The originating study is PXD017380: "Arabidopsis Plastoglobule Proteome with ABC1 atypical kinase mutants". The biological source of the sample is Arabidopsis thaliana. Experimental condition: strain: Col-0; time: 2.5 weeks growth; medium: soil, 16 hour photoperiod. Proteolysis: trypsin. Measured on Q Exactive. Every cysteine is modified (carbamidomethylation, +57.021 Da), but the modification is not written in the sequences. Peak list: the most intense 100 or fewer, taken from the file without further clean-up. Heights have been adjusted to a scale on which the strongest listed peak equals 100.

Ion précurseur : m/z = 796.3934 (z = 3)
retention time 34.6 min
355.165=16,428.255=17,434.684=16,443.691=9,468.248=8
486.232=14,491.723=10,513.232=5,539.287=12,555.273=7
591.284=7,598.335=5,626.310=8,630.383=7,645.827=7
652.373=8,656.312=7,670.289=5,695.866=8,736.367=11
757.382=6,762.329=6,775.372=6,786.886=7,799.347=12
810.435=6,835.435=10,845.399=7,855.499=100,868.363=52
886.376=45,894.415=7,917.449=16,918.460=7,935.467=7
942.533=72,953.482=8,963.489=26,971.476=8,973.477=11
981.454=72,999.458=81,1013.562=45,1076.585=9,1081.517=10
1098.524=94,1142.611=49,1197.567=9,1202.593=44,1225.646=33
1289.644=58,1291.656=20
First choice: M[Oxidation]LHNGTESLVM[Oxidation]EASPQELALGK
Chance of being right: 90%
Other candidates: none found
Mods: oxidation on M1 and oxidation on M11 | Chemical formula: C100H167N27O36S2 | Calculated mass: 2386.1508 Da | Precursor error: +3.1 ppm | Share of listed intensity explained: 71%
Peak labels:
y8^2	428.255
b8-18^2	434.684
b8^2	443.691
internal PQEL	468.248
b9-17^2	491.723
internal PQELA	539.287
y6	630.383
b6	670.289
b7	799.347
y8	855.499
b8-18	868.363
b8	886.376
y9	942.533
b9-18	981.454
b9	999.458
y10	1013.562
b10-17	1081.517
b10	1098.524
y11	1142.611
y12-64	1225.646
y12	1289.644